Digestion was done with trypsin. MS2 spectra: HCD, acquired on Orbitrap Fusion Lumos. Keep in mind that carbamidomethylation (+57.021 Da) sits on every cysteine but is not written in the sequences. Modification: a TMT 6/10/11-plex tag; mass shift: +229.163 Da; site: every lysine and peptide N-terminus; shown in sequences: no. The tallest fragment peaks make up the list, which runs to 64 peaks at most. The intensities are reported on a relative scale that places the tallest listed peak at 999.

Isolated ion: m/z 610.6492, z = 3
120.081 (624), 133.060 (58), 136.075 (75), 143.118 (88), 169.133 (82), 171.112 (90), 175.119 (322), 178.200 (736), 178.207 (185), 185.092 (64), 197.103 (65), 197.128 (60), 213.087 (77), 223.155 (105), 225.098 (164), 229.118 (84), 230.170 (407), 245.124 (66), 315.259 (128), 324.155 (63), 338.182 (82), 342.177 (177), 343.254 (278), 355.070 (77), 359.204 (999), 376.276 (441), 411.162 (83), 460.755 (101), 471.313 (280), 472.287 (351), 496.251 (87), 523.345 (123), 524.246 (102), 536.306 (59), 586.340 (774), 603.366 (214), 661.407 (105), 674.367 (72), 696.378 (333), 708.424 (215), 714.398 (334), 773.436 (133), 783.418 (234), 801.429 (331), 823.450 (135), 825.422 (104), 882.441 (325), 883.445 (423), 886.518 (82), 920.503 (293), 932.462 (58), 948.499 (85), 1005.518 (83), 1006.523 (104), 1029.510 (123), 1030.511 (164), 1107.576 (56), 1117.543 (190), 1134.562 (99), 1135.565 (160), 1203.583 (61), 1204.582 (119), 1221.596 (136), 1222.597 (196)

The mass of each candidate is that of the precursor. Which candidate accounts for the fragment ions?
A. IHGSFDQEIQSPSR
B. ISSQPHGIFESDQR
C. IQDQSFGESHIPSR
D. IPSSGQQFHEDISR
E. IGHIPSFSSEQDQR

C, namely IQDQSFGESHIPSR. Number of matched b and y ions: 3 for A, 2 for B, 16 for C, 2 for D and 2 for E.

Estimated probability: 99%
Identified fragments:
359.204	y3
586.340	b3
120.081	imm(F)
230.170	tag ion
472.287	y4
714.398	b4
696.378	y6
801.429	b5
882.441	y8
175.119	y1
920.503	a6
471.313	b2
343.254	b1
783.418	b5-H2O
1222.597	b9 13C
1117.543	b8-NH3
342.177	y3-NH3
225.098	int. SH
1221.596	b9
773.436	a5
315.259	a1
1029.510	y9
825.422	y7
1006.523	b7 13C
1134.562	b8
948.499	b6
1005.518	b7
411.162	int. GESH
338.182	int. SHI
245.124	y2-NH3
197.103	int. SH-CO
185.092	int. PS
1203.583	b9-H2O